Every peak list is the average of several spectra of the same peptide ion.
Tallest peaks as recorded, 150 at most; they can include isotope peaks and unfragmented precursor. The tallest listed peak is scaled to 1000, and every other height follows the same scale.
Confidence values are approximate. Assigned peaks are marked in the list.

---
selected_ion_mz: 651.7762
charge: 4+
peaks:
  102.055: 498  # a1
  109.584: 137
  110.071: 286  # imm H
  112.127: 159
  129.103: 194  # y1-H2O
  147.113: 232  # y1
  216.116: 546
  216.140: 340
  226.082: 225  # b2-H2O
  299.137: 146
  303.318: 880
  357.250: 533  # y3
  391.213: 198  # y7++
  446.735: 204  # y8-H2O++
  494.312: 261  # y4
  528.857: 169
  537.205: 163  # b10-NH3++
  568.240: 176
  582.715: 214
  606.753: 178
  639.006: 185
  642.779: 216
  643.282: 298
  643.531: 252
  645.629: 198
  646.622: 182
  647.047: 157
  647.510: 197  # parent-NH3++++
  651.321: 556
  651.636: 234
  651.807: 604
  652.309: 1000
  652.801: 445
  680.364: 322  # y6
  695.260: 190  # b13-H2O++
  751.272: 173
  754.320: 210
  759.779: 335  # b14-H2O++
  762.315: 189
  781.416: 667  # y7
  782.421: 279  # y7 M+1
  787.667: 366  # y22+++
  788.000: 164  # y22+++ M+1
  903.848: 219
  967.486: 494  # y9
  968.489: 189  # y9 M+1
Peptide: ENTGGN(deam)QHHNSDN(deam)ETGETADHPIK - 0.25 or ENTGGNQHHN(deam)SDN(deam)ETGETADHPIK - 0.25 or ENTGGN(deam)QHHN(deam)SDNETGETADHPIK - 0.25 or EN(deam)TGGNQHHNSDN(deam)ETGETADHPIK - 0.05 or something unlisted - 0.20
The site of the modification is ambiguous.

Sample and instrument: The biological source of the sample is Escherichia coli. Precursors were fragmented using HCD.